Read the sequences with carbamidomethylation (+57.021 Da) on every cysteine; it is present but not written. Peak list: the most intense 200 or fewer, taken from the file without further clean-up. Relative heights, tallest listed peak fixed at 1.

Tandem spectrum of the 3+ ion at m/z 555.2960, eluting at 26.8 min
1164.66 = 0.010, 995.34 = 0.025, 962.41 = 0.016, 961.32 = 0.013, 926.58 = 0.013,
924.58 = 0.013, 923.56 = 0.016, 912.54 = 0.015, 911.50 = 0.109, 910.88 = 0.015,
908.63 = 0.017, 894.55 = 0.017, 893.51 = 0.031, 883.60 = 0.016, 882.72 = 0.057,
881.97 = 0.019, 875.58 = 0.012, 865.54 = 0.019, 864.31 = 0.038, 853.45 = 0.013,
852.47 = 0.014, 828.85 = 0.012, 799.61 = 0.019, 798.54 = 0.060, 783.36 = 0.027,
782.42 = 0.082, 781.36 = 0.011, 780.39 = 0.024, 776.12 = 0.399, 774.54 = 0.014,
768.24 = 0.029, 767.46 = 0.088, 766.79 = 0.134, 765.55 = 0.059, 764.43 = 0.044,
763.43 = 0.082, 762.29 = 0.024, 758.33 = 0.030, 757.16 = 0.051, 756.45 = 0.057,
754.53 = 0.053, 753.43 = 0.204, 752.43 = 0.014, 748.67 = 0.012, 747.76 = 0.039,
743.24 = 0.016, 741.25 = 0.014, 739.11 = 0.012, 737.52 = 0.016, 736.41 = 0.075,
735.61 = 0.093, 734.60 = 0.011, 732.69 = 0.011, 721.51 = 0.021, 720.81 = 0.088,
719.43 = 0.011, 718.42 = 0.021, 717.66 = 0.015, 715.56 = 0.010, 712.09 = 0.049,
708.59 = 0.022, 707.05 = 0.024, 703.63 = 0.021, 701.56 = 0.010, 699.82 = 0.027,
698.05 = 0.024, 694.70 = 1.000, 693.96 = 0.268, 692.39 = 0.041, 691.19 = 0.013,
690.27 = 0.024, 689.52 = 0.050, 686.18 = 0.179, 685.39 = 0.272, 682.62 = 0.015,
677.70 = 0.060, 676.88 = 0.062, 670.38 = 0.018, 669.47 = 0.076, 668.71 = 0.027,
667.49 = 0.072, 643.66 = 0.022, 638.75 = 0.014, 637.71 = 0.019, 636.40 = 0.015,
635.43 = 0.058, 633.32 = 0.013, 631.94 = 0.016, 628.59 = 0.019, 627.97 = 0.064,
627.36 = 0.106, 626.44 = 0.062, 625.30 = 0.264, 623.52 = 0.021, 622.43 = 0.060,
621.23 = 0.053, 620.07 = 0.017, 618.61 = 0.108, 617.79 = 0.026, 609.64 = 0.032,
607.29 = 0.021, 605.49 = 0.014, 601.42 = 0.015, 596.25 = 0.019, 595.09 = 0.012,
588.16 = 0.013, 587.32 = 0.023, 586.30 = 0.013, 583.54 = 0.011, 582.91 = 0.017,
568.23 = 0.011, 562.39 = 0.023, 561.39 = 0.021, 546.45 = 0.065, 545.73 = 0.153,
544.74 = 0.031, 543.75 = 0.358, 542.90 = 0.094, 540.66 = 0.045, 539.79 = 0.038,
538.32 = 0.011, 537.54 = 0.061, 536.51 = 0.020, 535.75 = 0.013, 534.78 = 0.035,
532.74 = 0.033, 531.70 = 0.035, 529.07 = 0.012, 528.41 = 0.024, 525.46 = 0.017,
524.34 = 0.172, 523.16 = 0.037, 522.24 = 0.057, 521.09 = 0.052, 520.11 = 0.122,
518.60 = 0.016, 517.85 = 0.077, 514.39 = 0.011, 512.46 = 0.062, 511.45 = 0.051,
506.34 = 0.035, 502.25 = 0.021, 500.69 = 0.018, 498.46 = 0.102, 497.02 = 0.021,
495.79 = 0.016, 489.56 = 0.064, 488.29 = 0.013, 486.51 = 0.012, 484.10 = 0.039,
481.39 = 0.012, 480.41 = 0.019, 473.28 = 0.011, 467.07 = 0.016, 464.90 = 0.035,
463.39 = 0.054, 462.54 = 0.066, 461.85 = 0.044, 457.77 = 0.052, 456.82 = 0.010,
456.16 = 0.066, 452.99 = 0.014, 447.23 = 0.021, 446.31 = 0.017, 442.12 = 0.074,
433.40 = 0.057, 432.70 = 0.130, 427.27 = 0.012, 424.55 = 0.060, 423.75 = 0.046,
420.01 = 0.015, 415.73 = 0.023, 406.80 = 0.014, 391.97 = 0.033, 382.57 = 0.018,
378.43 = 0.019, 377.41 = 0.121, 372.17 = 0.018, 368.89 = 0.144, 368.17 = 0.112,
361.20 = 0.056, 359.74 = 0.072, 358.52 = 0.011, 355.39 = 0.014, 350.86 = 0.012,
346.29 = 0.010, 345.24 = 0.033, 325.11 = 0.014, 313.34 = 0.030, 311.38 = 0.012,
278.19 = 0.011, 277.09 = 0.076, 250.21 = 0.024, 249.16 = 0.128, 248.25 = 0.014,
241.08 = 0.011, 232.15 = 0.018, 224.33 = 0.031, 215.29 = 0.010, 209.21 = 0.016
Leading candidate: LYK(+6)EELEQTYHAK(+6) (prob. 0.99)
Monoisotopic mass: 1662.8656 Da
Error: +0.3 ppm
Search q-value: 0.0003
Precursor neutral mass: 1662.866 Da
Fragment annotation: y2 (224.33); a2 (249.16); b2 (277.09); y3 (361.20); y6-H2O++ (368.17); y6++ (377.41); y7-H2O++ (432.70); y8++ (498.46); b8++ (520.11); y4 (524.34); y4 M+1 (525.46); y5 (625.30); y5 M+1 (626.44); y10++ (627.36); b5 (669.47); b5 M+1 (670.38); y11-H2O++ (685.39); y11++ (694.70); b11++ (720.81); y6 (753.43); y6 M+1 (754.53); y12++ (776.12); b6 (782.42); b6 M+1 (783.36); b7 (911.50); b7 M+1 (912.54)

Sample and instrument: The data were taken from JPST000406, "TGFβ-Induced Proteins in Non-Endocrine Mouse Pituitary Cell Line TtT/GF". The sample comes from Mus musculus. Recorded for this sample: strain: TtT/GF; material: cultured cells; silac mix: vehicle (light) and TGFβ (heavy); fraction: fraction 10. The proteins underwent trypsin digestion. The mass spectrometer was LTQ Orbitrap. The fragment scans are low resolution (about ±0.5 m/z).